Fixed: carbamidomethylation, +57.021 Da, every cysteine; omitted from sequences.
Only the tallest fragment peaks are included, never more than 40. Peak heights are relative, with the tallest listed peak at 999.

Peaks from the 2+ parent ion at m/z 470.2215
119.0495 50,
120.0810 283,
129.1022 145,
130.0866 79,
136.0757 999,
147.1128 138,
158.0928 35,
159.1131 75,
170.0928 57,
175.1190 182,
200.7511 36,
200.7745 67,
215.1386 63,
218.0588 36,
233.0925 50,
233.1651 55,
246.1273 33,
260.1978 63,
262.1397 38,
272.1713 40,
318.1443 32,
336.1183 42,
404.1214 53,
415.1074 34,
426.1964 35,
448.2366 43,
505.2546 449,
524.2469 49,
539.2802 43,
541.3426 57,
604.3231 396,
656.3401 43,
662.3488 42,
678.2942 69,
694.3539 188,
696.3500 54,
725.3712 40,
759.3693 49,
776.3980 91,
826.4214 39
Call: DGYVGCIR
Estimated confidence: high
Molecular formula: C39H62N12O13S; Theoretical neutral mass: 938.4280 Da; Error: +0.5 ppm; Intensity explained: 50%; Backbone bonds with an ion: 4 of 7; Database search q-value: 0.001; Taxon: Apis mellifera; Observed mass: 938.428 Da
Peak identities: 136.08 = imm Y, 158.09 = y1-NH3, 175.12 = y1, 218.06 = GC internal, 336.12 = b3, 448.24 = y3, 505.25 = y4, 604.32 = y5

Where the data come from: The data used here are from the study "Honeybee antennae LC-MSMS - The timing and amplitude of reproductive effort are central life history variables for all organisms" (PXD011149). organism=Apis mellifera. Cleavage enzyme: trypsin. Acquisition instrument: Q Exactive.